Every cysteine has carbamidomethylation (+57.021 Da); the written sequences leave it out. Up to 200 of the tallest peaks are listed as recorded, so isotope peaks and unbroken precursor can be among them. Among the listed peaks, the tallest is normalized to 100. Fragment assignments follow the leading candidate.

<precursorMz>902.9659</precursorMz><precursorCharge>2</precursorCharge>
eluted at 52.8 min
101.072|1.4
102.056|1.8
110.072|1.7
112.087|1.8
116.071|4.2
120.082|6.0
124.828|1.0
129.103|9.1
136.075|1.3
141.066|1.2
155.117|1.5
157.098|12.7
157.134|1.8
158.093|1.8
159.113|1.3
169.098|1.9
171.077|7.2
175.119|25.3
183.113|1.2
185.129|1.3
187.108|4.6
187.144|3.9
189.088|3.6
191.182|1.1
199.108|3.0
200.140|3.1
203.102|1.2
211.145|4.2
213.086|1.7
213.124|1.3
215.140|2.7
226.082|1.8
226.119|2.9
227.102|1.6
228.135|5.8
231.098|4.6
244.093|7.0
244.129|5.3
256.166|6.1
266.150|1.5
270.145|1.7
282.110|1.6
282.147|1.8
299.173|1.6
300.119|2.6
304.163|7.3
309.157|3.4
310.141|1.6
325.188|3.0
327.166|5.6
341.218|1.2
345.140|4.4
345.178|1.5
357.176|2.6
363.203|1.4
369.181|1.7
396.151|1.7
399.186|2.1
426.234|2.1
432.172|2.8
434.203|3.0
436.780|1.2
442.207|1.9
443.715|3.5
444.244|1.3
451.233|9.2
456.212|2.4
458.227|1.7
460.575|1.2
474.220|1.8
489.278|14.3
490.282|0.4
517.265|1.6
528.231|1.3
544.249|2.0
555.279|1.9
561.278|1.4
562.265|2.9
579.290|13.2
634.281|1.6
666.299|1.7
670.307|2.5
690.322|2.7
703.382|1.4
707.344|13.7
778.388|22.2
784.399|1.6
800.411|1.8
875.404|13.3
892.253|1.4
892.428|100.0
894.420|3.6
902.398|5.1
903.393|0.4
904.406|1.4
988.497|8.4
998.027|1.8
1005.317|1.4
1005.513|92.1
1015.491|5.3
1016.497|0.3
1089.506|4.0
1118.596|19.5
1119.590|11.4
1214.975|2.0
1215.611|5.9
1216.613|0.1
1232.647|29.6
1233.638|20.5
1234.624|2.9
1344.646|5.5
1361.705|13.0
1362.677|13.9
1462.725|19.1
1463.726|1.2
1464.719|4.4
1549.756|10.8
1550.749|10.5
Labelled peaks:
175.119,y1
304.163,y2
451.233,y3
579.290,y4
707.344,y5
778.388,y6
892.428,y7
1005.513,y8
1118.596,y9
1232.647,y10
1361.705,y11
1462.725,y12
1549.756,y13
157.098,b2
256.166,b3
444.244,b5
800.411,b8
158.093,y1-NH3
434.203,y3-NH3
561.278,y4-H2O
562.265,y4-NH3
690.322,y5-NH3
875.404,y7-NH3
988.497,y8-NH3
1215.611,y10-NH3
1344.646,y11-NH3
325.188,b4-H2O
426.234,b5-H2O
555.279,b6-H2O
670.307,b7-NH3
129.103,a2
159.113,VS-CO internal
169.098,VS-H2O internal
171.077,ST-H2O internal
187.108,VS internal
189.088,ST internal
200.140,NL-CO internal
203.102,TE-CO internal
213.086,TE-H2O internal
226.082,EN-H2O internal
226.119,GVS-H2O internal
228.135,NL internal
231.098,TE internal
244.093,EN internal
244.129,GVS internal
299.173,INA internal
341.218,NLI internal
345.140,TEN internal
345.178,GVST internal
357.176,ENL internal
432.172,STEN internal
442.207,NAQQ internal
458.227,TENL internal
101.072,immonium Q
102.056,immonium E
112.087,immonium R-NH3
120.082,immonium F
1119.590,y9 iso1
1216.613,y10-NH3 iso1
1463.726,y12 iso1
1550.749,y13 iso1
Call: VGVSTENLINAQQFER, probability 0.99
PTMs: none; Formula: C77H125N23O27; Share of listed intensity explained: 77%; Protein match: Flagellar Assembly Protein A N-terminal region domain-containing protein (HMPREF9195_01537, A0AA87NLS8); Position in protein: 42-57; Neutral mass: 1803.917 Da; Residues whose order the peaks leave open: V1-G2

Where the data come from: The sample: material: cell pellet. Digested with trypsin. What were the spectra measured on? Q Exactive.